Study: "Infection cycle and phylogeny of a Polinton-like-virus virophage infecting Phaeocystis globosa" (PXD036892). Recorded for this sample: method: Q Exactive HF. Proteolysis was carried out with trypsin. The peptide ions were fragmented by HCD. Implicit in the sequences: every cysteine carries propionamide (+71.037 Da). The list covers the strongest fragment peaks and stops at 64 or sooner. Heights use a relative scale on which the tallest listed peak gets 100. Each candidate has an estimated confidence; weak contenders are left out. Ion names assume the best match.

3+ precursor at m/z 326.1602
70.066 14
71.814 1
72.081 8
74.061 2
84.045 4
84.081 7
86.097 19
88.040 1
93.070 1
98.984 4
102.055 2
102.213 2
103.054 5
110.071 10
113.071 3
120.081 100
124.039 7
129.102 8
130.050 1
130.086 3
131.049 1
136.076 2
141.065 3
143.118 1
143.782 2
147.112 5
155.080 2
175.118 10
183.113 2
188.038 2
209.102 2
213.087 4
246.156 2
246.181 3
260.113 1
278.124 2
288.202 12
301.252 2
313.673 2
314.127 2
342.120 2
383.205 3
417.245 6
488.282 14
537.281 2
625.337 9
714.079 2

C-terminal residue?
R, that is, arginine.

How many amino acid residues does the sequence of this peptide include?
Residues: 8.

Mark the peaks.
175.12,y1
288.20,y2
417.25,y3
488.28,y4
625.34,y5
209.10,int. HA
342.12,int. GM(ox)H
84.05,imm. E-H2O
86.10,imm. L/I
102.06,imm. E
110.07,imm. H
120.08,imm. F

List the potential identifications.
FGM(ox)HAEIR
P(correct): 0.98

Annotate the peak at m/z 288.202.
The ion y2 gives the peak at m/z 288.202; it corresponds to the last 2 residues (IR), charge 1+.

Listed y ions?
y1, y2, y3, y4 and y5.